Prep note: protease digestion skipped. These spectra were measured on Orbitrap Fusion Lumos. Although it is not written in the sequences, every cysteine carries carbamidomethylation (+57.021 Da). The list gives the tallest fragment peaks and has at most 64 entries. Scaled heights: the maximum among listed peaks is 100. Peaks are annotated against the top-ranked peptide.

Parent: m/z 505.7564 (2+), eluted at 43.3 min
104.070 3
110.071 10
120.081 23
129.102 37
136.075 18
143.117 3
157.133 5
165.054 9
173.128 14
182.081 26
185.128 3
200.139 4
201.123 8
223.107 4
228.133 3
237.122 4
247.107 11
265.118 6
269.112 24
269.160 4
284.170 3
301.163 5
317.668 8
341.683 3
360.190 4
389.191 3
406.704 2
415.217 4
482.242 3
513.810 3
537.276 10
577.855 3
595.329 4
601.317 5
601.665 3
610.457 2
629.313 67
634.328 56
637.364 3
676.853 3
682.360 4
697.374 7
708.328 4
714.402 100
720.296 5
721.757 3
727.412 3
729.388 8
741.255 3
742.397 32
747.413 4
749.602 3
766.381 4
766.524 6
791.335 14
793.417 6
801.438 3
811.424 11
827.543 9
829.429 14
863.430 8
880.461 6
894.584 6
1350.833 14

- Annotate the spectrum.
  120.081 = F immonium, 136.075 = Y immonium, 182.081 = y1, 269.112 = y2, 406.704 = b7-NH3++, 415.217 = b7++, 482.242 = PRNN internal, 595.329 = PRNNI internal, 601.317 = a5, 629.313 = b5, 682.360 = PRNNIS internal, 714.402 = a6, 742.397 = b6, 766.381 = y6, 801.438 = a7, 811.424 = b7-H2O, 829.429 = b7, 863.430 = y7

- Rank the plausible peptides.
  FPRNNISY
Estimated confidence: high
Could also be: none in contention

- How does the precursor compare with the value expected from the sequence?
  That is an error of +0.1 ppm, since the calculated m/z is 505.7563.

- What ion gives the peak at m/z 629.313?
  The peak at m/z 629.313 is b5: the first 5 residues (FPRNN), charge 1+.

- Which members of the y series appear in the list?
  y1, y2, y6 and y7.

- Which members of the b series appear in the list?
  b5, b6 and b7.